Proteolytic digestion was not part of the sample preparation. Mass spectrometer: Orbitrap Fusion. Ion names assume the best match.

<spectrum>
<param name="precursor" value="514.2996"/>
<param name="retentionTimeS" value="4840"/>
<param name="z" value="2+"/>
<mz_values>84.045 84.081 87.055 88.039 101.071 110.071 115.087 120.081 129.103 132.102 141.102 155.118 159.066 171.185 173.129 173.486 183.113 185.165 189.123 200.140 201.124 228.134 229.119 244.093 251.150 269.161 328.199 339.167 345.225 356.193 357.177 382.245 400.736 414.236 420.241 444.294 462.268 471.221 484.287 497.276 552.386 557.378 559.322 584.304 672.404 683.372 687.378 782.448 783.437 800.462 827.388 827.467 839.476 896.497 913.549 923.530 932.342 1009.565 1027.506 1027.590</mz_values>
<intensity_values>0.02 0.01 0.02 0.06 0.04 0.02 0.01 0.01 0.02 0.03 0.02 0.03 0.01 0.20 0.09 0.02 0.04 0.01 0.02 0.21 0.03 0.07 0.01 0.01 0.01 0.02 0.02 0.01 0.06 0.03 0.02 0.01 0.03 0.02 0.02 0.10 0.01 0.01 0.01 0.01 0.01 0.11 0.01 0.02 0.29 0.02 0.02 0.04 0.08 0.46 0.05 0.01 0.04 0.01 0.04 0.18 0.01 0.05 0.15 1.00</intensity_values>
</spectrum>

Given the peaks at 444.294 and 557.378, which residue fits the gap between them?
Taking the difference yields 113.084, in agreement with leucine or isoleucine (L/I), residue mass 113.084.

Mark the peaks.
132.102 (y1), 189.123 (y2), 345.225 (y3), 444.294 (y4), 557.378 (y5), 672.404 (y6), 800.462 (y7), 400.736 (y7++), 913.549 (y8), 228.134 (b2), 356.193 (b3), 471.221 (b4), 584.304 (b5), 683.372 (b6), 839.476 (b7), 420.241 (b7++), 896.497 (b8), 782.448 (y7-H2O), 783.437 (y7-NH3), 339.167 (b3-NH3), 87.055 (a1), 200.140 (a2), 328.199 (a3), 1027.590 (p), 201.124 (internal DL-CO), 229.119 (internal DL), 244.093 (internal QD), 357.177 (internal LQD), 484.287 (internal DLVR), 84.045 (immonium Q-NH3), 88.039 (immonium D), 101.071 (immonium Q)

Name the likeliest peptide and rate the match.
NLQDLVRGI
Est. probability: 99%